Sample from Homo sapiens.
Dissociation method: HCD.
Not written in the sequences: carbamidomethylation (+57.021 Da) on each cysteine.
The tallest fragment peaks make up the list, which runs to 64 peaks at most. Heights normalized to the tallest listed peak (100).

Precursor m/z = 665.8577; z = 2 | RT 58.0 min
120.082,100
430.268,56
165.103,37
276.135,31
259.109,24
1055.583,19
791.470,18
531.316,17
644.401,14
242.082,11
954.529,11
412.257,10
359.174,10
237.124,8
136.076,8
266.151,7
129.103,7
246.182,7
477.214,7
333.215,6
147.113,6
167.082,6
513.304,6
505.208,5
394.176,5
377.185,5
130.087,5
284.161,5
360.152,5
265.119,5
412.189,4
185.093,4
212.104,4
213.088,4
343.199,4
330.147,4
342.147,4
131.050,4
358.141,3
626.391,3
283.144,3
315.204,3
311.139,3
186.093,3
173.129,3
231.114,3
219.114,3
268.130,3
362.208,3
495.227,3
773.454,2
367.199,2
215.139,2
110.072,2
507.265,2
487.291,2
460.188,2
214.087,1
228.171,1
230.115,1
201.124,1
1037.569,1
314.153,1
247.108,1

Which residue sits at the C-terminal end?
It is lysine (K).

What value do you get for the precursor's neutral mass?
1329.701 Da, the result of (m/z minus 1.00728) times 2.

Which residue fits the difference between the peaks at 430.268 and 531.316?
For a gap of 101.048, the match is threonine (T), with residue mass 101.048.

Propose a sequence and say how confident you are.
FQTYFLTPSVK (prob. 99%)

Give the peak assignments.
imm F 120.082
y(4) 430.268
b(2) 276.135
b(2)-NH3 259.109
y(9) 1055.583
y(7) 791.470
y(5) 531.316
y(6) 644.401
y(8) 954.529
y(4)-H2O 412.257
b(3)-H2O 359.174
int(TY-CO) 237.124
imm Y 136.076
int(PSV-H2O) 266.151
y(1)-H2O 129.103
y(2) 246.182
y(3) 333.215
y(1) 147.113
int(PS-H2O) 167.082
y(5)-H2O 513.304
int(TYF-H2O) 394.176
b(3) 377.185
y(1)-NH3 130.087
int(PSV) 284.161
int(TY) 265.119
int(TYF) 412.189
int(PS) 185.093
int(QT-H2O) 212.104
y(6)-H2O 626.391
int(YF-CO) 283.144
y(3)-H2O 315.204
int(YF) 311.139
int(FLT) 362.208
y(7)-H2O 773.454
int(LT) 215.139
y(2)-H2O 228.171
int(QT) 230.115
y(9)-H2O 1037.569
int(TY-H2O) 247.108